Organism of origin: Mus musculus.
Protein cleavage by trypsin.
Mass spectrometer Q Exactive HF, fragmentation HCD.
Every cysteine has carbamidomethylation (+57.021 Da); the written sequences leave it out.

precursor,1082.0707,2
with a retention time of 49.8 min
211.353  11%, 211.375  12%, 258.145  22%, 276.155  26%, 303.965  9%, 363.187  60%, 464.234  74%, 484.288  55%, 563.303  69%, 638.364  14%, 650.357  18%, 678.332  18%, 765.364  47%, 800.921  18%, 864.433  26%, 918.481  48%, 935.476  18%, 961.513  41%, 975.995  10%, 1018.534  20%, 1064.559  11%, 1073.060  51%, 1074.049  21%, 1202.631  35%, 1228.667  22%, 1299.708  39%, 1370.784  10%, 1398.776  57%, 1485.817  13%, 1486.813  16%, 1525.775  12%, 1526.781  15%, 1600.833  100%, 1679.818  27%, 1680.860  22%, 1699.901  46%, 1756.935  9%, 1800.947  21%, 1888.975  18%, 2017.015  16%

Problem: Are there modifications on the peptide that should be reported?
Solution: Nope.

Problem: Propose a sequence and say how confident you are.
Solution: VLDRPGPPEGPLAVSDVTSEK (high)

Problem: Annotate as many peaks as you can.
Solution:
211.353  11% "n/a", 211.375  12% "n/a", 258.145  22% "y2-H2O", 276.155  26% "y2", 303.965  9% "n/a", 363.187  60% "y3", 464.234  74% "y4", 484.288  55% "b4", 563.303  69% "y5", 638.364  14% "b6", 650.357  18% "b13(2+)", 678.332  18% "y6", 765.364  47% "y7", 800.921  18% "b16(2+)", 864.433  26% "y8", 918.481  48% "y18(2+)", 935.476  18% "y9", 961.513  41% "b9", 975.995  10% "y19(2+)", 1018.534  20% "b10", 1064.559  11% "n/a", 1073.060  51% "parent-H2O(2+)", 1074.049  21% "n/a", 1202.631  35% "y12", 1228.667  22% "b12", 1299.708  39% "b13", 1370.784  10% "a14", 1398.776  57% "b14", 1485.817  13% "b15", 1486.813  16% "b15 isotope", 1525.775  12% "y15", 1526.781  15% "y15 isotope", 1600.833  100% "b16", 1679.818  27% "n/a", 1680.860  22% "n/a", 1699.901  46% "b17", 1756.935  9% "n/a", 1800.947  21% "b18", 1888.975  18% "n/a", 2017.015  16% "b20"

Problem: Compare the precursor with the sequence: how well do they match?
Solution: With a calculated m/z of 1082.0682, the error comes to +2.3 ppm.

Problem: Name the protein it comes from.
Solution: Titin (Ttn, A2ASS6), residues 23340 to 23360.

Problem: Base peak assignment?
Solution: m/z 1600.833 represents b16, namely the first 16 residues (VLDRPGPPEGPLAVSD), charge 1+.

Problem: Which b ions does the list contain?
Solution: b4, b6, b9, b10, b12, b13, b14, b15, b16, b17, b18 and b20.